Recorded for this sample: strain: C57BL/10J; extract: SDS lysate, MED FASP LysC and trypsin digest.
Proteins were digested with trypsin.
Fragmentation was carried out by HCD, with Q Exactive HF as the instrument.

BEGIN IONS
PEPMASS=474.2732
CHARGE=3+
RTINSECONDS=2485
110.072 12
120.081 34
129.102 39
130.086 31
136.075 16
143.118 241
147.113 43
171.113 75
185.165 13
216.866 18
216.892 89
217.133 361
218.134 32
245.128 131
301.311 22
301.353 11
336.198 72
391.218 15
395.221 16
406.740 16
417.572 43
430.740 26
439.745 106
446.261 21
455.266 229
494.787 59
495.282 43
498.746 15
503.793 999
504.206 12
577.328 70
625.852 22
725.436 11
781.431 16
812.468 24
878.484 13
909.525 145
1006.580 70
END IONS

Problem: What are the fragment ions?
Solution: [(147.113, "y1"), (725.436, "y6"), (812.468, "y7"), (406.740, "y7(2+)"), (909.525, "y8"), (455.266, "y8(2+)"), (1006.580, "y9"), (503.793, "y9(2+)"), (577.328, "y10(2+)"), (625.852, "y11(2+)"), (417.572, "y11(3+)"), (171.113, "b2"), (129.102, "y1-H2O"), (130.086, "y1-NH3"), (446.261, "y8-H2O(2+)"), (494.787, "y9-H2O(2+)"), (495.282, "y9-NH3(2+)"), (143.118, "a2"), (217.133, "internal-PF-CO"), (245.128, "internal-PF"), (110.072, "imm. H"), (120.081, "imm. F")]

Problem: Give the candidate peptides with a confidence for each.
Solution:
1. AVPFPPSHRLTAK 99%